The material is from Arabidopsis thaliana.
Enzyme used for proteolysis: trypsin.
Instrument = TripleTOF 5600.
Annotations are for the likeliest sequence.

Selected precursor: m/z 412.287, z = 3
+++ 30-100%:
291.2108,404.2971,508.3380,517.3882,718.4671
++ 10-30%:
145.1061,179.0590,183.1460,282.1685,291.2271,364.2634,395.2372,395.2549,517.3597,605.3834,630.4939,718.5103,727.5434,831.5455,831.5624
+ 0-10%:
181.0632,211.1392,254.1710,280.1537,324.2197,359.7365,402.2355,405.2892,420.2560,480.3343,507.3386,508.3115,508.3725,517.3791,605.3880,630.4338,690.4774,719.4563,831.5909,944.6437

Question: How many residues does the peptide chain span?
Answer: Its length is 8 residues.

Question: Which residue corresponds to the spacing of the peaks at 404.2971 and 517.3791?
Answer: With a residue mass of 113.0841, leucine or isoleucine (L/I) matches the gap of 113.0820.

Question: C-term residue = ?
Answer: K, lysine.

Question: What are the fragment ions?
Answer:
- y1 +K(itraq4), 291.2108
- y2 +L, 404.2971
- y3 +L, 517.3791
- y5++ +PL, 364.2634
- b1 +(itraq4)-H, 282.1685
- b2 +I, 395.2549
- b3 +L, 508.3380
- b4 +P, 605.3880
- b5 +L, 718.4671
- b5++, 359.7365
- b6 +L, 831.5624
- b7 +L, 944.6437
- a1, 254.1710
- a3, 480.3343
- a5, 690.4774

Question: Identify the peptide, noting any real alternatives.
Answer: (itraq4)-HILPLLLK(itraq4) - 85% / (itraq4)-HLLPLLLK(itraq4) - 5% / (itraq4)-HILPILLK(itraq4) - 5%